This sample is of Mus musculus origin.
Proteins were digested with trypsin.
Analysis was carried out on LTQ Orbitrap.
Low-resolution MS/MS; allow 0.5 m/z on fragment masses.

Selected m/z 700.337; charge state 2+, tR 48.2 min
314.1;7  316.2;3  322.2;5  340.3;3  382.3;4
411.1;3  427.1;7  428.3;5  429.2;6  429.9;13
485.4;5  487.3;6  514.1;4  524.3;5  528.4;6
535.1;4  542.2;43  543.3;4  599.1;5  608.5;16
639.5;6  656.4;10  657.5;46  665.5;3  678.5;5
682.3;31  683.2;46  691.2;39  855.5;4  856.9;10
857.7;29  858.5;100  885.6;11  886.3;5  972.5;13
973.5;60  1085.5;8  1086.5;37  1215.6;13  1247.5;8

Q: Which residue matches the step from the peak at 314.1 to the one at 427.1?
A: Gap of 113.0 observed, consistent with residue mass 113.1 for leucine or isoleucine (L/I).

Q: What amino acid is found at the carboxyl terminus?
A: Lysine, written K.

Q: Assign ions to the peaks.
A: {"314.1": "b3", "316.2": "y2", "427.1": "b4", "429.9": "y7^2", "487.3": "y8^2", "524.3": "b5-H2O", "542.2": "b5", "543.3": "b5+i", "608.5": "y10^2", "639.5": "b6", "691.2": "precursor-H2O^2", "858.5": "y7", "973.5": "y8", "1086.5": "y9", "1215.6": "y10", "1247.5": "b11"}

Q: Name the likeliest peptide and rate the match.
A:
1) ALELDPDNDTYK[Label:13C(6)] (prob. 0.99)